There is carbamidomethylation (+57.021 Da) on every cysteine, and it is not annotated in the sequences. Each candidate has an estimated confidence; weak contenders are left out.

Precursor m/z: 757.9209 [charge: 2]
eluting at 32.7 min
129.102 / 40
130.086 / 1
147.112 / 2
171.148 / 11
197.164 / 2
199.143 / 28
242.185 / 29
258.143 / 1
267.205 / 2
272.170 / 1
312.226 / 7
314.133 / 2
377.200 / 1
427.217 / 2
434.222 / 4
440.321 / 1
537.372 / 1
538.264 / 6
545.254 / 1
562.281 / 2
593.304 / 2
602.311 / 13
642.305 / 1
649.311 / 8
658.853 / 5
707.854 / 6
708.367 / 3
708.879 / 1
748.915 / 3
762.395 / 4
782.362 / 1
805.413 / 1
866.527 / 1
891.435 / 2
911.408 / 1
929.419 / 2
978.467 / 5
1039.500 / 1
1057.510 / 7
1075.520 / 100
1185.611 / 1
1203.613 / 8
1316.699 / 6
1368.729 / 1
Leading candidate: VVLKPSEISQGTEK
Confidence: 0.99
Lower-ranked matches: nothing close
Calculated monoisotopic mass: 1513.8352 Da
Error: -5.2 ppm
Cleavages seen: 11 of 13
Protein: Aldehyde dehydrogenase family 3 member B2 (ALDH3B2, P48448)
Location: 54-67
Organism: Homo sapiens
Marked peaks: 129.10 y1-H2O | 130.09 y1-NH3 | 147.11 y1 | 171.15 a2 | 199.14 b2 | 242.19 int LK | 258.14 y2-H2O | 312.23 b3 | 314.13 int PSE | 377.20 y3 | 427.22 int PSEI | 434.22 y4 | 440.32 b4 | 537.37 b5 | 538.26 y10²⁺ | 545.25 y5-NH3 | 562.28 y5 | 593.30 y11-H2O²⁺ | 602.31 y11²⁺ | 642.31 int PSEISQ | 649.31 y6 | 658.85 y12²⁺ | 748.92 precursor-H2O²⁺ | 762.40 y7 | 866.53 b8 | 891.44 y8 | 978.47 y9 | 1057.51 y10-H2O | 1075.52 y10 | 1185.61 y11-H2O | 1203.61 y11 | 1316.70 y12 | 1368.73 b13

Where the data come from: Species: Homo sapiens. Which fragmentation method? HCD.